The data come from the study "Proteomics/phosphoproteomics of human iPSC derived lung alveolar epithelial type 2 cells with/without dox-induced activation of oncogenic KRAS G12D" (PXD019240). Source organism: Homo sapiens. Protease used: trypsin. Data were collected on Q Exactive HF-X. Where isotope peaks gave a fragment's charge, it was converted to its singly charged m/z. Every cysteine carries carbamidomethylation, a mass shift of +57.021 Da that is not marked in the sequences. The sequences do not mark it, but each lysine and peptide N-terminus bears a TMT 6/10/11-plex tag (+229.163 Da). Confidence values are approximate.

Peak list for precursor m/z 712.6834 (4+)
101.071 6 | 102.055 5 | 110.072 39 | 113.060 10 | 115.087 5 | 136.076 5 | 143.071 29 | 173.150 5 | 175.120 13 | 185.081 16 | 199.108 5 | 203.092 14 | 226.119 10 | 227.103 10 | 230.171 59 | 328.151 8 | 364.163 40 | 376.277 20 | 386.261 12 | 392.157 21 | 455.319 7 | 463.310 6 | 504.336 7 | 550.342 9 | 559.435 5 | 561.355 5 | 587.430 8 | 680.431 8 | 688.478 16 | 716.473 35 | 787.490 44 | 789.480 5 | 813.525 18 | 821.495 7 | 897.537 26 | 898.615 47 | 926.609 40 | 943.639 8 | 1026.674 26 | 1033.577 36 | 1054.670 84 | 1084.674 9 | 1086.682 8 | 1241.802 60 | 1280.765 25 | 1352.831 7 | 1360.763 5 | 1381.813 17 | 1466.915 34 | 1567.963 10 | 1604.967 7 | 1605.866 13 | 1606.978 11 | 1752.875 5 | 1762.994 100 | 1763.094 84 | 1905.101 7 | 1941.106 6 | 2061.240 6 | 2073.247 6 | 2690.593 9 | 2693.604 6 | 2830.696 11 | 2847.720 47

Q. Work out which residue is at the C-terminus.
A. K (lysine).

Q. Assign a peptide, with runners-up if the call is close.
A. KEPIQPETPQPKPSVQK (0.99)

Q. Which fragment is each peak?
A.
101.07,immonium Q
102.06,immonium E
230.17,whole tag
328.15,internal PET
376.28,y1
504.34,y2
559.44,a1
587.43,b1
680.43,internal PQPK
688.48,a2
716.47,b2
787.49,y5
813.53,b3
897.54,y12++
898.62,a4
926.61,b4
1026.67,a5
1054.67,b5
1241.80,y7
1280.77,b7
1352.83,y8-NH3
1381.81,b8
1466.92,y9
1567.96,y10
1905.10,y13-NH3
2061.24,b12
2847.72,prec